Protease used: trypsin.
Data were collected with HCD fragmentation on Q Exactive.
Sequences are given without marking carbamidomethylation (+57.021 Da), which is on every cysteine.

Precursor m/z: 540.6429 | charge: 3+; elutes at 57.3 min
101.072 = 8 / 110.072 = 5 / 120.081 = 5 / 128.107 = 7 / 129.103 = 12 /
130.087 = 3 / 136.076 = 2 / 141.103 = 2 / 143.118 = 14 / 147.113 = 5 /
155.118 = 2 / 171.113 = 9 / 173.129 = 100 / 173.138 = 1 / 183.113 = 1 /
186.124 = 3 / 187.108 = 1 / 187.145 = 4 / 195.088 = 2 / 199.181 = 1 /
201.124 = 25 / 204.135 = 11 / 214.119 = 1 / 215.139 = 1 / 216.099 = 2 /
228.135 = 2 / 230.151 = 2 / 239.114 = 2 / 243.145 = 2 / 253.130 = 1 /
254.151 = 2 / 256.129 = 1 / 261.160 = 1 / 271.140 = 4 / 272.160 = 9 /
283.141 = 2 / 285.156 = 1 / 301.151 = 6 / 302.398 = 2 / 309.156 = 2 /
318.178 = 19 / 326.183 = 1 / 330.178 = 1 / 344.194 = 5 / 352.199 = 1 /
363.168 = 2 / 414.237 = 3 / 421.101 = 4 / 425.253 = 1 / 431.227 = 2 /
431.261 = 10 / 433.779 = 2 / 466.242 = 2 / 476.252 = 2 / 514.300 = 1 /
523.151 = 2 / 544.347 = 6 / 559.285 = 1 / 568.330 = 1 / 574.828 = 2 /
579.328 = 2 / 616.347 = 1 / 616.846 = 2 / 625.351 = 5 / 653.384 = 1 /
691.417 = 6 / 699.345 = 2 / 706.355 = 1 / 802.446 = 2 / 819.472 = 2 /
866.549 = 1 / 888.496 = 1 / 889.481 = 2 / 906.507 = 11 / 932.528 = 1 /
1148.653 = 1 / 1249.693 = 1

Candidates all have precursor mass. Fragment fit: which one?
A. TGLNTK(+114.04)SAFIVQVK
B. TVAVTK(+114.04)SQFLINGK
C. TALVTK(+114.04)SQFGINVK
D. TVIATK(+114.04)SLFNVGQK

TVAVTK(+114.04)SQFLINGK, listed as B.

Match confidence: firm
Marked peaks:
* 101.072 = imm. Q
* 120.081 = imm. F
* 129.103 = y1-18
* 130.087 = y1-17
* 143.118 = internal VA-28
* 147.113 = y1
* 171.113 = internal VA
* 173.129 = a2
* 183.113 = b2-18
* 186.124 = y2-18
* 187.108 = y2-17
* 201.124 = b2
* 204.135 = y2
* 216.099 = internal SQ
* 228.135 = internal IN
* 254.151 = b3-18
* 261.160 = internal FL
* 272.160 = b3
* 285.156 = internal ING
* 301.151 = y3-17
* 318.178 = y3
* 326.183 = internal TK(+114.04)-18
* 330.178 = internal K(+114.04)S
* 344.194 = internal TK(+114.04)
* 363.168 = internal SQF
* 414.237 = y4-17
* 431.227 = internal TK(+114.04)S
* 431.261 = y4
* 476.252 = internal SQFL
* 514.300 = internal AVTK(+114.04)
* 544.347 = y5
* 559.285 = internal TK(+114.04)SQ
* 574.828 = y9(2+)
* 616.347 = y10-18(2+)
* 616.846 = y10-18(2+) M+1
* 625.351 = y10(2+)
* 691.417 = y6
* 802.446 = y7-17
* 819.472 = y7
* 888.496 = y8-18
* 889.481 = y8-17
* 906.507 = y8
* 1148.653 = y9
* 1249.693 = y10